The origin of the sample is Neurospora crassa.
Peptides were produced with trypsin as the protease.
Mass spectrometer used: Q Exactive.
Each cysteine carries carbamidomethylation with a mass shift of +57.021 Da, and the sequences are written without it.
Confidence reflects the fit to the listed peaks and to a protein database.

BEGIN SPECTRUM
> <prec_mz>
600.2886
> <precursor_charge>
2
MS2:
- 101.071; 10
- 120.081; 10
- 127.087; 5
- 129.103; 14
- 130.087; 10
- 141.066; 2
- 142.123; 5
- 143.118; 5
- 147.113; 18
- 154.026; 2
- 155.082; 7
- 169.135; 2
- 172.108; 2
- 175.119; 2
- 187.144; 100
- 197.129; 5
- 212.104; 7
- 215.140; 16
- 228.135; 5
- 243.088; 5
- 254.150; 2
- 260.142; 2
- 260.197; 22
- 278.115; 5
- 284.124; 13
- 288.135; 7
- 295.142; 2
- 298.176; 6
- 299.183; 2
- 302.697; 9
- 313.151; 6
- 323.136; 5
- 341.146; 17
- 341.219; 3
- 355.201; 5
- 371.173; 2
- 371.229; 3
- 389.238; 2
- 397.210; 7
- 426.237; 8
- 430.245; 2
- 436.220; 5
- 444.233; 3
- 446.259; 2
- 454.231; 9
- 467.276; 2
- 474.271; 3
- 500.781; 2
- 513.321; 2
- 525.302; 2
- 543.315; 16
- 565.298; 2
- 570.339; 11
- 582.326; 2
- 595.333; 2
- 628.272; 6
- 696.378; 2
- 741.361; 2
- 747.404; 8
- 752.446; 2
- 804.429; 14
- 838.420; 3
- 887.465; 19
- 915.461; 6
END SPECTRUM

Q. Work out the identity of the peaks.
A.
  147.113 y1
  260.197 y2
  389.238 y3
  446.259 y4
  543.315 y5
  747.404 y7
  804.429 y8
  215.140 b2
  129.103 y1-18
  130.087 y1-17
  371.229 y3-18
  525.302 y5-18
  582.326 y6-18
  887.465 y9-98
  444.233 y9-98^2
  500.781 y10-98^2
  197.129 b2-18
  298.176 b3-98
  355.201 b4-98
  187.144 a2
  127.087 int. GP-28
  155.082 int. GP
  212.104 int. GPG
  284.124 int. PGE
  341.146 int. GPGE
  397.210 int. PGEI
  120.081 immonium F

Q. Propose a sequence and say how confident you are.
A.
- TLT[Phospho]GFGPGEIK 99%

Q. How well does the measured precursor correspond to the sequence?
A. A theoretical m/z of 600.2890 puts the error at -0.7 ppm.

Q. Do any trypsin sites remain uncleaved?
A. No.